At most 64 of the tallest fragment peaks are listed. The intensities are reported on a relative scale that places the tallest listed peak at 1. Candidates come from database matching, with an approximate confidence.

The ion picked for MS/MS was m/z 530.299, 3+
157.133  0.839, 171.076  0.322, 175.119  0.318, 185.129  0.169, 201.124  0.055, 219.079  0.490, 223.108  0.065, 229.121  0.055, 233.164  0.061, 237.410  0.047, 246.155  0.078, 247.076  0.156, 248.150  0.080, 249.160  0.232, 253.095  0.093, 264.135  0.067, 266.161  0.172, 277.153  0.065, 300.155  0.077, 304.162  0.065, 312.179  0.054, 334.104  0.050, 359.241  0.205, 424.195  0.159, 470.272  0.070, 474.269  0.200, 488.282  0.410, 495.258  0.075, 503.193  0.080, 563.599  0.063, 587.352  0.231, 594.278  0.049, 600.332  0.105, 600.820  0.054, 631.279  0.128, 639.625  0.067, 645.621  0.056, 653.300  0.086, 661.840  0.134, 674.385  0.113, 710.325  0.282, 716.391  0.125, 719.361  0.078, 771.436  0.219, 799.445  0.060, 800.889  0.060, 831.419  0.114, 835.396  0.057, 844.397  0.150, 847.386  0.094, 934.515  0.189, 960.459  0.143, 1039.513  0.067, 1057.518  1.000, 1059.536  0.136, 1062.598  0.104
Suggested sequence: YIIHKYPSLGLER
Confidence in the match: 0.99
Mods: none
Elemental formula: C75H117N19O19
Calculated mass: 1587.8773 Da
Matched intensity: 19%
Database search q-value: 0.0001
Protein match: Heterochromatin protein 1-binding protein 3 (Hp1bp3, Q3TEA8)
Organism: Mus musculus
Order not fixed by the main ion series: Y1-I2, K5-Y6, G10-L11
Labelled peaks:
  175.12 y1
  249.16 a2
  277.15 b2
  304.16 y2
  474.27 y4
  587.35 y5
  600.33 y10²⁺
  674.39 y6
  771.44 y7
  1062.60 y9
Probable co-eluting peptide: ALDMSYDHKPEDEVELAR [z=4] - b2 185.13, y2 246.16, b3 300.16, y3 359.24, y4 488.28, y6 716.39, y7 831.42, y8 960.46, y9 1057.52

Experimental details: Source species: Mus musculus. enzyme=trypsin. Data were collected with HCD fragmentation on Orbitrap Exploris 480.